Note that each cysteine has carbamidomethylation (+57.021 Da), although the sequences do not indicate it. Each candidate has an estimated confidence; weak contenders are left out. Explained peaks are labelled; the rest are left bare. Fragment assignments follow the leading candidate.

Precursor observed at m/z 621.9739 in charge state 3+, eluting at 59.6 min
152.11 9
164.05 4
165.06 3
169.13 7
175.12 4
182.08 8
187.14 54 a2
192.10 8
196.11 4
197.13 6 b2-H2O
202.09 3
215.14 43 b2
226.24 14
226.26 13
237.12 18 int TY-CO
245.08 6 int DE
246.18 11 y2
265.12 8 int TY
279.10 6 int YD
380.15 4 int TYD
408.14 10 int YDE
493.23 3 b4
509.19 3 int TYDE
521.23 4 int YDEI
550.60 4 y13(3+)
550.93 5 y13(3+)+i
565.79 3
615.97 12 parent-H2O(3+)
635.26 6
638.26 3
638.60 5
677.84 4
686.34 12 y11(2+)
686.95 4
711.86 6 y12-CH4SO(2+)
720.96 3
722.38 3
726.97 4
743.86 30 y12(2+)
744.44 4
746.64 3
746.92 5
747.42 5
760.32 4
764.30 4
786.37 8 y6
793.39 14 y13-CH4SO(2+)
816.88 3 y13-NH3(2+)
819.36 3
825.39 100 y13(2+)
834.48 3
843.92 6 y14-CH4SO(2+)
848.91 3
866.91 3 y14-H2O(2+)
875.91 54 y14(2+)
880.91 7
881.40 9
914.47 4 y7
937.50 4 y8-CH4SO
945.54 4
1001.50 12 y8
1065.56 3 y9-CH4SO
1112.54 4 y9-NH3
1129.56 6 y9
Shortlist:
1. LTYDEIQSKTYM[+15.9949]EVK, probability 0.99
Backbone bonds with an ion: 9 of 14
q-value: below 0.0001
Precursor neutral mass: 1862.900 Da
Order taken from the database: E5-I6, T10-E13, V14-K15

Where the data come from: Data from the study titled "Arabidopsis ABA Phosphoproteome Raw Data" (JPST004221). Sample source (organism): Arabidopsis thaliana. Recorded for this sample: strain: Col-0; genotype: wild type; material: shoot; treatment: abscisic acid (ABA); dose: 50 µM; time: 90 min; extract: phosphopeptide enrichment (HAMMOC). Cleavage enzyme: trypsin. These are HCD spectra acquired on Q Exactive.